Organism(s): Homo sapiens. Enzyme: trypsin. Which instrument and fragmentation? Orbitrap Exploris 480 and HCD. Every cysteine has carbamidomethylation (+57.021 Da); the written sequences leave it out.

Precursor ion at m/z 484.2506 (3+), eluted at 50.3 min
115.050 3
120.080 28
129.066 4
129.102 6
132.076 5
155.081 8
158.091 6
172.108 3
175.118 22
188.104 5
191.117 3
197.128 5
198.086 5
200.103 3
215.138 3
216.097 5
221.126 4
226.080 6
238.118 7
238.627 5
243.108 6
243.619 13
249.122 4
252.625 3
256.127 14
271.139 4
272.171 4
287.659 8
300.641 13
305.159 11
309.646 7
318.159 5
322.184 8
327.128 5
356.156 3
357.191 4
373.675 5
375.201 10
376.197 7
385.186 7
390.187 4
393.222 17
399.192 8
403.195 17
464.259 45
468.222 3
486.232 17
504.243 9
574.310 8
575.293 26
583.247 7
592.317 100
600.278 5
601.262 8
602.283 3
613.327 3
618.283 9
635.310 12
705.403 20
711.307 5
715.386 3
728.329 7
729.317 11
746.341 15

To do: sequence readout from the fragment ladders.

With a charge of 3+, the precursor at m/z 484.2506 amounts to 1449.730 Da as a neutral molecule.

y series, read from the C-terminus, beginning at water plus a proton (19.018):
y1 175.118: +156.100 = R
y2 322.184: +147.066 = F
y3 393.222: +71.038 = A
y4 464.259: +71.037 = A
y5 592.317: +128.058 = Q
y6 705.403: +113.086 = L/I
Last y -> MH+ (whole peptide): 745.33 = a gap, not read here

b ions in order from the N-terminus, measured from a proton (1.007):
b2 155.081: +154.074 = a gap that fits G + P (order open)
b3 256.127: +101.046 = T
b4 403.195: +147.068 = F
b5 504.243: +101.048 = T
b6 618.283: +114.040 = N
b7 746.341: +128.058 = Q

What the steps support is {154.074}TFTNQLQAAFR; they leave the rest open. I and L are not distinguished.

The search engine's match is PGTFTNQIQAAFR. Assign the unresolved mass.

PG accounts for the 154.074 gap (calc. 154.074).
Its calculated mass is 1449.736 Da, and the precursor gives 1449.730.

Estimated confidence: almost certain
Fragment ions:
592.317 → y5
464.259 → y4
120.080 → Imm-F
575.293 → y5-17
175.118 → y1
705.403 → y6
393.222 → y3
486.232 → b5-18
403.195 → b4
746.341 → b7
256.127 → b3
729.317 → b7-17
305.159 → y2-17
375.201 → a4
504.243 → b5
618.283 → b6
322.184 → y2
155.081 → b2
601.262 → b6-17
385.186 → b4-18
238.118 → b3-18
376.197 → y3-17
728.329 → b7-18
158.091 → y1-17
243.108 → int NQ
216.097 → int TN
198.086 → int TN-18
600.278 → b6-18
221.126 → int TF-28
249.122 → int TF
271.139 → int QAA
172.108 → int QA-28
200.103 → int QA